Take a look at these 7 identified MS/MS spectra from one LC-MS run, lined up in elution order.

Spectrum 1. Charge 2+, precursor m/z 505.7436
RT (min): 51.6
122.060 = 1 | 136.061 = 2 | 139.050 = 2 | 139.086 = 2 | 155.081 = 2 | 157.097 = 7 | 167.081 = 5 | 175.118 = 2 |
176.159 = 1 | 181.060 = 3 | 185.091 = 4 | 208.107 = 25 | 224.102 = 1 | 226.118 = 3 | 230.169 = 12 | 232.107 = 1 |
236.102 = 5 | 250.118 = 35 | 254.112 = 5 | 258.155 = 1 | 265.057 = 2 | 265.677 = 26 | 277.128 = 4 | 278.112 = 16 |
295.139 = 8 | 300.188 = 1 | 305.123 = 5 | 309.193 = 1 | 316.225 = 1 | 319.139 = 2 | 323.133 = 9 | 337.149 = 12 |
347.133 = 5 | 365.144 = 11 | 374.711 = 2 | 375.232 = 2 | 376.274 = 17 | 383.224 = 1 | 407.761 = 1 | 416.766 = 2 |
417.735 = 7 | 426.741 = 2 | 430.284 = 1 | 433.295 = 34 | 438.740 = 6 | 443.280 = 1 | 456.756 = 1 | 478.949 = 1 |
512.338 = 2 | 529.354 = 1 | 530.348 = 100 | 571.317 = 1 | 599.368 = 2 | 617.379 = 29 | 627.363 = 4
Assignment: (ac)-SS(ph)PSPGK(tmt) [0.85]; or (ac)-S(ph)SPSPGK(tmt) [0.05]
The site of the modification is ambiguous.
Identified fragments, taking the likeliest candidate:
155.081	internal PG
157.097	internal PS-CO
167.081	internal PS-H2O
185.091	internal PS
230.169	cleaved tag
265.057	internal S(ph)P
300.188	y4-H2O++
309.193	y4++
376.274	y1
433.295	y2
456.756	precursor-H3PO4++
512.338	y3-H2O
530.348	y3
599.368	y4-H2O
617.379	y4

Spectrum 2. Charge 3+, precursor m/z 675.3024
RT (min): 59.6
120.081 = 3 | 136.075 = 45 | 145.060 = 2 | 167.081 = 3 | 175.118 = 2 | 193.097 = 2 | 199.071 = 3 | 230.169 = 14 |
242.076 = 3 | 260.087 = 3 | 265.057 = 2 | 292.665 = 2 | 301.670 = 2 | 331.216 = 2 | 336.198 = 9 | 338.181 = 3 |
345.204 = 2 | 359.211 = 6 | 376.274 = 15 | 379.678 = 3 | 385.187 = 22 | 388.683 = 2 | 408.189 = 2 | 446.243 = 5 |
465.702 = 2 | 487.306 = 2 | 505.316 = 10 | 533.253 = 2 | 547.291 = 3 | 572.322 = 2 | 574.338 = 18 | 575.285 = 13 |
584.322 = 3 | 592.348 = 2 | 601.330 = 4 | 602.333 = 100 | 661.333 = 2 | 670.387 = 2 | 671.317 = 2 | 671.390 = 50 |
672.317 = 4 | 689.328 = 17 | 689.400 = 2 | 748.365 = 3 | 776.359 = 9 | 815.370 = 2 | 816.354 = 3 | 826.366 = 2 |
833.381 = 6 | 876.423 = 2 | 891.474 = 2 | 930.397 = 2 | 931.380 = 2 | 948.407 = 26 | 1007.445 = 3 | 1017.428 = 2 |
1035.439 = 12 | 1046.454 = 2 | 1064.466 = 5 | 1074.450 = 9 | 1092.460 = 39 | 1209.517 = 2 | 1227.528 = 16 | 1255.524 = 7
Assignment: (tmt)-ESENSGDSGYPS(ph)EK(tmt) [0.99]
Identified fragments:
136.075	Y immonium
145.060	internal SG
230.169	cleaved tag
242.076	internal SGD-H2O
260.087	internal SGD
265.057	internal PS(ph)
331.216	a1
336.198	y4-H3PO4++
359.211	b1
376.274	y1
385.187	y4++
446.243	b2
487.306	y2-H2O
505.316	y2
547.291	a3
574.338	y3-H3PO4
575.285	b3
661.333	a4
671.317	b4-H2O
671.390	y4-H3PO4
672.317	y3
689.328	b4
748.365	a5
776.359	b5
815.370	b6-H2O
816.354	b6-NH3
833.381	b6
891.474	y6-H3PO4
930.397	b7-H2O
931.380	b7-NH3
948.407	b7
1007.445	a8
1017.428	b8-H2O
1035.439	b8
1064.466	a9
1074.450	b9-H2O
1092.460	b9
1227.528	a10
1255.524	b10

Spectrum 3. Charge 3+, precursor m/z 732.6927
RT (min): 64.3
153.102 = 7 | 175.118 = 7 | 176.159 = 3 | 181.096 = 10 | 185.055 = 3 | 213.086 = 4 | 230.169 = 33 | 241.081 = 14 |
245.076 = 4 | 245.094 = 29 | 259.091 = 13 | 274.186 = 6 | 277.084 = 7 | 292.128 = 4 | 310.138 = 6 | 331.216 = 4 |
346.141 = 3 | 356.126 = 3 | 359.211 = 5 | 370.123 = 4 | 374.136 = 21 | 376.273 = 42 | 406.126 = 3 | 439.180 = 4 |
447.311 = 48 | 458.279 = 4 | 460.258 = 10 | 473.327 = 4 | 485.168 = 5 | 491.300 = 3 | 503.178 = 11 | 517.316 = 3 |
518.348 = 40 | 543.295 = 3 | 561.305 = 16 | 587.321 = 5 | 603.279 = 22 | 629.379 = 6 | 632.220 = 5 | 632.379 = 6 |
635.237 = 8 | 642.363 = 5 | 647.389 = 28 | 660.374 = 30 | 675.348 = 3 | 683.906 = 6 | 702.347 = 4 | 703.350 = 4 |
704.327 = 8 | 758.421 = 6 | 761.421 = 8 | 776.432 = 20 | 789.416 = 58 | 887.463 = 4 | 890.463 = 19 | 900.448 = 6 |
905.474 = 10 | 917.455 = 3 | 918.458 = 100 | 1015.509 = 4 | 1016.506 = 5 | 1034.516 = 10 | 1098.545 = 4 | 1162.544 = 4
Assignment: (tmt)-TETVEEPM(ox)EEEEAAK(tmt) [0.99]
Identified fragments:
230.169	cleaved tag
241.081	internal EE-H2O
245.094	internal PM(ox)
259.091	internal EE
277.084	internal M(ox)E
331.216	b1
356.126	internal EPM(ox)-H2O
374.136	internal EPM(ox)
376.273	y1
406.126	internal M(ox)EE
447.311	y2
460.258	b2
503.178	internal EEPM(ox)
518.348	y3
543.295	b3-H2O
561.305	b3
629.379	y4-H2O
632.220	internal PM(ox)EEE
632.379	a4
642.363	b4-H2O
647.389	y4
660.374	b4
704.327	y10++
758.421	y5-H2O
761.421	a5
776.432	y5
789.416	b5
887.463	y6-H2O
890.463	a6
900.448	b6-H2O
905.474	y6
918.458	b6
1015.509	b7
1016.506	y7-H2O
1034.516	y7
1098.545	b8-CH4SO
1162.544	b8

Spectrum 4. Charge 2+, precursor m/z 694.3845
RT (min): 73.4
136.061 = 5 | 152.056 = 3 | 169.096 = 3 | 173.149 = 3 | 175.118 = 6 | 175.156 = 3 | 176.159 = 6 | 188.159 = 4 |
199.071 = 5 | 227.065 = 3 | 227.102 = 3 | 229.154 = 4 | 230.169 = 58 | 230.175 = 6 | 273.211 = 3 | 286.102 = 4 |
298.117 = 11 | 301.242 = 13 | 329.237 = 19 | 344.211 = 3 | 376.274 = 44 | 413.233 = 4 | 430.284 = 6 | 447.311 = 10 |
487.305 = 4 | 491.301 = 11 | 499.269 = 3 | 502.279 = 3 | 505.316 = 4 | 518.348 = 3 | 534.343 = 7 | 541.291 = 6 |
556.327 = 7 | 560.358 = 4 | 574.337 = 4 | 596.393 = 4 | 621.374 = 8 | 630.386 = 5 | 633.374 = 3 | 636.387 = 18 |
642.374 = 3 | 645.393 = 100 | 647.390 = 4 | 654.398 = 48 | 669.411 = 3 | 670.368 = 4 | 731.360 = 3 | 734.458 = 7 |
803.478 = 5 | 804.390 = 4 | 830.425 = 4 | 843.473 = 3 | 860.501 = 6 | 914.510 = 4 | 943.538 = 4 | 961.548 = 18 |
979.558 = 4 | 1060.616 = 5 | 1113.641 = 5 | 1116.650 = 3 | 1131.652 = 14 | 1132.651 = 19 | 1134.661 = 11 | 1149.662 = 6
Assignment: (tmt)-VTGS(ph)LSSAK(tmt) [0.98]
Identified fragments:
230.169	cleaved tag
301.242	a1
329.237	b1
376.274	y1
430.284	b2
447.311	y2
487.305	b3
534.343	y3
556.327	b4-H3PO4
621.374	y4
645.393	precursor-H3PO4++
669.411	b5-H3PO4
734.458	y5
803.478	y6-H3PO4
843.473	b7-H3PO4
860.501	y7-H3PO4
914.510	b8-H3PO4
961.548	y8-H3PO4

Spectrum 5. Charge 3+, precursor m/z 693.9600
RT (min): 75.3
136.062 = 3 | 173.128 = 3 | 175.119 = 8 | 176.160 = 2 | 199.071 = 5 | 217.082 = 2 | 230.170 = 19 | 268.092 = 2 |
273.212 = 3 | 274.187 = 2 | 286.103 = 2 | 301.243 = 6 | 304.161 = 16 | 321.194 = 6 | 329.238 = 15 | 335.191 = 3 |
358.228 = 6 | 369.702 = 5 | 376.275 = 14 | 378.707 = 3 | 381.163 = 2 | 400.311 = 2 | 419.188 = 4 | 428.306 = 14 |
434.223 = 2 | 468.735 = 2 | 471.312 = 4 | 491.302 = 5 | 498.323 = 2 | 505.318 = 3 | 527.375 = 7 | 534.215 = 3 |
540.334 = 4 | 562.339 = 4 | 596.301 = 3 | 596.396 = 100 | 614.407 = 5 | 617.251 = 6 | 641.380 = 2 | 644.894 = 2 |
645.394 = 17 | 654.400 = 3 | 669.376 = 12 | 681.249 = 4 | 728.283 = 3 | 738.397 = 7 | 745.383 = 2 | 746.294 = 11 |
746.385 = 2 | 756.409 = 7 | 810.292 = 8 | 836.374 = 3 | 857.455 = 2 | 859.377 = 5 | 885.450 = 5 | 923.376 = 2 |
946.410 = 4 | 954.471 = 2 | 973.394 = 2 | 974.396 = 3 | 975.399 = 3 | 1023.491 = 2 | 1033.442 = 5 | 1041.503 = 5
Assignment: (tmt)-QLS(ph)ESESSLEM(ox)DDER [0.98]
Identified fragments:
175.119	y1
230.170	cleaved tag
304.161	y2
358.228	b1
419.188	y3
471.312	b2
534.215	y4
540.334	b3-H3PO4
617.251	y5-CH4SO
669.376	b4-H3PO4
681.249	y5
746.294	y6-CH4SO
756.409	b5-H3PO4
810.292	y6
836.374	b5-H2O
859.377	y7-CH4SO
885.450	b6-H3PO4
923.376	y7
946.410	y8-CH4SO
1033.442	y9-CH4SO

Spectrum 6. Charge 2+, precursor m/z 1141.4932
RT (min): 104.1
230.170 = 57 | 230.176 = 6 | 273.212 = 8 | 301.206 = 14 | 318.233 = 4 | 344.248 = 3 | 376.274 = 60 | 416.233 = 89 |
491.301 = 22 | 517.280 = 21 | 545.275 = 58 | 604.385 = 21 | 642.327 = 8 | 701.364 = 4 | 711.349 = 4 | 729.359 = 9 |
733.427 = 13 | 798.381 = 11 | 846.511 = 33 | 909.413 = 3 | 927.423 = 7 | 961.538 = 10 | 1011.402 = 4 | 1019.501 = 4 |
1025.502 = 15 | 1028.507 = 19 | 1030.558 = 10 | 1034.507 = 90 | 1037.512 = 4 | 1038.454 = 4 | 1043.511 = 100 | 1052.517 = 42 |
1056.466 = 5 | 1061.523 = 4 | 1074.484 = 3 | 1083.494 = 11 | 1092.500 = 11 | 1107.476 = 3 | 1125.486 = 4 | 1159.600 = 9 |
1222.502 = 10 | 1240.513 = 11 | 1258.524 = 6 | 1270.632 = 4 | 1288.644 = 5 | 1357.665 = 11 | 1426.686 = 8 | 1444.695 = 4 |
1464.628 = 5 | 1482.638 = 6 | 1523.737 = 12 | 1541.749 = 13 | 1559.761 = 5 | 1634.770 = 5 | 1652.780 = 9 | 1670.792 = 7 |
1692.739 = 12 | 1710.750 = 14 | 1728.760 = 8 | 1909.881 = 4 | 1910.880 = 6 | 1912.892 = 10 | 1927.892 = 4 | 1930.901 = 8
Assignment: (tmt)-ADEPSS(ph)EES(ph)DLEIDK(tmt) [0.95]
Identified fragments:
230.170	cleaved tag
273.212	a1
301.206	b1
376.274	y1
416.233	b2
491.301	y2
517.280	a3
545.275	b3
604.385	y3
642.327	b4
701.364	a5
711.349	b5-H2O
729.359	b5
733.427	y4
798.381	b6-H3PO4
846.511	y5
927.423	b7-H3PO4
961.538	y6
1030.558	y7-H3PO4
1056.466	b8-H3PO4
1092.500	precursor-H3PO4++
1159.600	y8-H3PO4
1288.644	y9-H3PO4

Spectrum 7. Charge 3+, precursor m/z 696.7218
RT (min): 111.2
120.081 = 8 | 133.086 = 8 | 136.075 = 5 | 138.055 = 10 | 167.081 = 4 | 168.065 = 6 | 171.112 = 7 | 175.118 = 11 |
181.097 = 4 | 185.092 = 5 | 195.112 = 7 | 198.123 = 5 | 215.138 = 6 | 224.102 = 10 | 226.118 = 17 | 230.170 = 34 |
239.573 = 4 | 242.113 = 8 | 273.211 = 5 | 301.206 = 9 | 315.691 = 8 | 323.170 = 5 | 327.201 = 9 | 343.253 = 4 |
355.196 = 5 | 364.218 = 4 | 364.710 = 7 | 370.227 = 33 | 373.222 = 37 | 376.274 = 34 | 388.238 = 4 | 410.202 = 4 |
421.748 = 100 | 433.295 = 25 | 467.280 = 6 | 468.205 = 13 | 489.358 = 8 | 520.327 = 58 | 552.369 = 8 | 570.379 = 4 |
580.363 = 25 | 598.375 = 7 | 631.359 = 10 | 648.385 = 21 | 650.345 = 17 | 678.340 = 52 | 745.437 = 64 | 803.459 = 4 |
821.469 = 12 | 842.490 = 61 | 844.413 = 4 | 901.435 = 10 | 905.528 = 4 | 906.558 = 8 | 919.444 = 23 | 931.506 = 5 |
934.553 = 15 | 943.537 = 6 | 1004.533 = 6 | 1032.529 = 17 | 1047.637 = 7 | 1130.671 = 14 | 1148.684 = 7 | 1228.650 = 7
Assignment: (tmt)-AS(ph)PLPSGLLTPPQSGK(tmt) [0.99]
Identified fragments:
167.081	internal PS-H2O
171.112	internal GL
185.092	internal PS
195.112	internal PP
198.123	internal PQ-CO
215.138	internal LT
224.102	internal PSG-H2O
226.118	internal PQ
230.170	cleaved tag
242.113	internal PSG
273.211	a1
301.206	b1
315.691	y4-H2O++
323.170	internal PPQ
355.196	internal LPSG
364.218	y5-H2O++
364.710	y5-NH3++
370.227	b2-H3PO4
373.222	y5++
376.274	y1
410.202	internal PPQS
421.748	y6++
433.295	y2
467.280	b3-H3PO4
468.205	b2
520.327	y3
580.363	b4-H3PO4
631.359	y4-NH3
648.385	y4
650.345	a4
678.340	b4
745.437	y5
821.469	b7-H3PO4
842.490	y6
844.413	b6-H2O
901.435	b7-H2O
919.444	b7
934.553	b8-H3PO4
943.537	y7
1004.533	a8
1032.529	b8
1047.637	b9-H3PO4
1148.684	b10-H3PO4
1228.650	b10-H2O

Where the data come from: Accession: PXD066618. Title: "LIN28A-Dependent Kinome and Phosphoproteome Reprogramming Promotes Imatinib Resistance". Biological source: Homo sapiens. Conditions of this sample: material: cells; medium: IMDM with GlutaMAX and 10% fetal bovine serum; extract: pSer/pThr phosphopeptides (Ti4+-IMAC). The digestion used trypsin. Tandem mass spectra were obtained on Q Exactive Plus by means of HCD fragmentation.